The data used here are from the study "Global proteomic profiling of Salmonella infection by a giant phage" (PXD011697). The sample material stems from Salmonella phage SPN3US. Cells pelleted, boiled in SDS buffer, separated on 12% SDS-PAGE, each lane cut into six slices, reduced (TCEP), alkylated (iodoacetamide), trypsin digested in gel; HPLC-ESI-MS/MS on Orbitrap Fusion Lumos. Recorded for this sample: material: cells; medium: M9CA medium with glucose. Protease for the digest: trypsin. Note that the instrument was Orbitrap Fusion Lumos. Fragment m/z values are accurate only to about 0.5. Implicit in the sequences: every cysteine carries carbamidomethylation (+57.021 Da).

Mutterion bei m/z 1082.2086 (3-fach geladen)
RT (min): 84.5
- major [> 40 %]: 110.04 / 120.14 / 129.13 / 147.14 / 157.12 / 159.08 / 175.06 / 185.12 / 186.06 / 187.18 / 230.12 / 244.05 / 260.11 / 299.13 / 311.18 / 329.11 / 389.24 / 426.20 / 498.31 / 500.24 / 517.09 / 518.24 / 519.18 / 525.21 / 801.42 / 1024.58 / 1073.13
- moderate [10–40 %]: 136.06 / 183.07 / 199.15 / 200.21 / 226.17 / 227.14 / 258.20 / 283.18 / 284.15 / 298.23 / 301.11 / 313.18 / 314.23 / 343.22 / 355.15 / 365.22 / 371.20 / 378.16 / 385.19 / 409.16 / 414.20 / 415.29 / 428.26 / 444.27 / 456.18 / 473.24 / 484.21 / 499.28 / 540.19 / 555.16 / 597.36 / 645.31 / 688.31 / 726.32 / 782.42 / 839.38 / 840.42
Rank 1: DANDTGSTDVQVALLTAQINHLQGHFAE[Methyl]HK - toss-up, 40%; or another sequence or form - toss-up, 60%
Neutral mass: 3243.604 Da
Fragment ions: 517.09 (b5), 159.08 (a2), 187.18 (b2), 120.14 (immonium F), 129.13 (y1-H2O), 147.14 (y1), 110.04 (immonium H), 801.42 (b16^2), 498.31 (y4), 518.24 (b5 M+1), 645.31 (y5), 782.42 (y6), 301.11 (b3), 409.16 (y3-H2O), 839.38 (y7)